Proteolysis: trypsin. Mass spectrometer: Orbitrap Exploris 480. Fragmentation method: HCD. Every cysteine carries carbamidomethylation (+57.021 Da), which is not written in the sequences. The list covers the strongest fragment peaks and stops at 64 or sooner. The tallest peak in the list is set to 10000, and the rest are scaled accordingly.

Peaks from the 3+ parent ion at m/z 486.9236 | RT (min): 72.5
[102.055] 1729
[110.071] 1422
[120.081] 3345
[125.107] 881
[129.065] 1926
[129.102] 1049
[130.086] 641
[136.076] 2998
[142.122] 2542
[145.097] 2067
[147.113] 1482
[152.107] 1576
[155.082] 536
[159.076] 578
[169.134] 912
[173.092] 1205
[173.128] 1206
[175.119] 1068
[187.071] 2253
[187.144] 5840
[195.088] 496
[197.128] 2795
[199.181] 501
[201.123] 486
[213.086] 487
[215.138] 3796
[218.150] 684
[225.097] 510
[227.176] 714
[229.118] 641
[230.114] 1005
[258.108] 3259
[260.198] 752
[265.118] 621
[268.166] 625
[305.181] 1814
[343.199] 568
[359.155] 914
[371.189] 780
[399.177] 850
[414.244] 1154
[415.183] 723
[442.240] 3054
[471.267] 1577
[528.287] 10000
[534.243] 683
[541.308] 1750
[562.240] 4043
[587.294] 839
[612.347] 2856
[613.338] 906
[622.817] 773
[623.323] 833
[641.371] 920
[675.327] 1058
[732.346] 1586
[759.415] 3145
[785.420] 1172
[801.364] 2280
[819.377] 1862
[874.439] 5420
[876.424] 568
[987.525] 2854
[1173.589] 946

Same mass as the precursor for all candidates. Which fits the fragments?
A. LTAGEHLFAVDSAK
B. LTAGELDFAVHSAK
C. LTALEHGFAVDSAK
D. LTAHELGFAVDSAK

B (LTAGELDFAVHSAK).

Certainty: 99%
Annotated peaks:
102.055  E immonium
110.071  H immonium
120.081  F immonium
129.065  AG internal
129.102  y1-H2O
130.086  y1-NH3
145.097  TA-CO internal
147.113  y1
155.082  TA-H2O internal
159.076  SA internal
173.092  TA internal
187.071  GE internal
187.144  a2
197.128  b2-H2O
201.123  y2-NH3
215.138  b2
218.150  y2
225.097  HS internal
229.118  LD internal
230.114  TAG internal
258.108  AGE internal
268.166  b3-H2O
305.181  y3
343.199  b4
359.155  TAGE internal
371.189  AGEL internal
415.183  GELD internal
442.240  y4
541.308  y5
587.294  y11^2
612.347  y6
622.817  y12^2
623.323  y12^2 iso1
759.415  y7
874.439  y8
987.525  y9
1173.589  y11
Looks chimeric with: HGGFYLGSIGGPAAR, charge 3, m/z 487.25; its peaks: y1 175.119, b2 195.088, b4 399.177, y4 414.244, y5 471.267, y6 528.287, b5 562.240, y7 641.371, b6 675.327, b7 732.346, b8 819.377